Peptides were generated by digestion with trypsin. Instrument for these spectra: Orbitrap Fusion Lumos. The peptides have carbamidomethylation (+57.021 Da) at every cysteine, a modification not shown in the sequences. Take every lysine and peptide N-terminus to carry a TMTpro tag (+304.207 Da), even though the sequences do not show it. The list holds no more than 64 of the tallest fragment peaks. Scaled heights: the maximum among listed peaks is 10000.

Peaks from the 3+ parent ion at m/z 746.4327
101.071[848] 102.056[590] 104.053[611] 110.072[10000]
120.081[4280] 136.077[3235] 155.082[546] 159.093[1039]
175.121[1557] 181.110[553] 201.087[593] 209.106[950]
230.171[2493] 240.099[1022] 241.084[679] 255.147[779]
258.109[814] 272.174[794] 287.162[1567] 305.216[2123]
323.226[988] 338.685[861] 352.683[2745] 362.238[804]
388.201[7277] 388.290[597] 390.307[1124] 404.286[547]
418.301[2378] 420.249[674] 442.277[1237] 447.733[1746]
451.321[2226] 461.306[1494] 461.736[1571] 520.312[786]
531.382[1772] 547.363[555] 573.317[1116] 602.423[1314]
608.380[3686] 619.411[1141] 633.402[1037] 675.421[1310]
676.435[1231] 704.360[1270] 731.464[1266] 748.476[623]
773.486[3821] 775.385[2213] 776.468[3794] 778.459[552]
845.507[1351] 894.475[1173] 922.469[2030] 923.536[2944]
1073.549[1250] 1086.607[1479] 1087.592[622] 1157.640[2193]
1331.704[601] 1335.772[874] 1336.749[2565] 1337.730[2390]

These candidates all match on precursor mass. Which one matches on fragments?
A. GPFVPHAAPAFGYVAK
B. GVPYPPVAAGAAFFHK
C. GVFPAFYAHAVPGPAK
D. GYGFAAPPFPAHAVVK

C; GVFPAFYAHAVPGPAK. Number of matched b and y ions: 2 for A, 3 for B, 11 for C and 2 for D.

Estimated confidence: 0.99
Ion assignments: {"110.072": "imm(H)", "120.081": "imm(F)", "773.486": "y_5", "776.468": "b_5", "608.380": "b_3", "136.077": "imm(Y)", "923.536": "b_6", "451.321": "y_1", "1157.640": "b_8", "305.216": "tag ion", "461.306": "b_2", "1086.607": "b_7", "676.435": "y_4", "619.411": "y_3", "362.238": "b_1", "748.476": "a_5"}